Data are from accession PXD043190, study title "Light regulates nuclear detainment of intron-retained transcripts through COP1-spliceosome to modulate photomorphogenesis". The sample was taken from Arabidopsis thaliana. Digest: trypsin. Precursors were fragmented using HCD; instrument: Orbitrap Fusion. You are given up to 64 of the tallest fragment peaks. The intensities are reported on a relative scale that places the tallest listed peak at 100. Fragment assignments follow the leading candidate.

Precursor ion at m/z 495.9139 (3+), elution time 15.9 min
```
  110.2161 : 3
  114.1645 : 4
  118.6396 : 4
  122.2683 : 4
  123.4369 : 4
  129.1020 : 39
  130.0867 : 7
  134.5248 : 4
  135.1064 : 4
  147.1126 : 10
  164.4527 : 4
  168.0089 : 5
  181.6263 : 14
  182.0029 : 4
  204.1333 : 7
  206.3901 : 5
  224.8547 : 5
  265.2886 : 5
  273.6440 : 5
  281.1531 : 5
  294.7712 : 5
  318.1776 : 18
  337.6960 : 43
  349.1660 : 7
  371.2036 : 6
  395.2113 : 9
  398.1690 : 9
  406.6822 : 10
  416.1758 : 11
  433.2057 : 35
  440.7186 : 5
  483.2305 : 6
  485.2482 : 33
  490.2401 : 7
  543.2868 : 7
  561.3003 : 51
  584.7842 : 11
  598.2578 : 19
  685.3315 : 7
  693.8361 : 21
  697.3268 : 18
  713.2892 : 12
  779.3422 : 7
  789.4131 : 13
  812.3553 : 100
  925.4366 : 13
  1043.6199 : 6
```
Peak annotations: 812.3553 b7 | 561.3003 y5 | 337.6960 y6++ | 129.1020 y1-H2O | 433.2057 y4 | 485.2482 b4 | 693.8361 y12++ | 318.1776 y3 | 697.3268 b6 | 925.4366 b8 | 789.4131 y7 | 416.1758 y4-NH3 | 584.7842 b10++ | 406.6822 b7++ | 147.1126 y1 | 395.2113 y7++ | 398.1690 b7-NH3++ | 204.1333 y2 | 130.0867 y1-NH3 | 490.2401 parent-NH3+++ | 543.2868 y5-H2O | 349.1660 b6++ | 371.2036 b3 | 483.2305 int. DRNP | 281.1531 y5++
Proposed sequence: VDRNPDDIKDNGK (99%)
Chemical formula: C60H100N20O24; Precursor mass error: -1.4 ppm; Explained intensity: 79%; Backbone bonds with an ion: 10 of 12; Residues the ladder does not order: D2-R3, P5-D6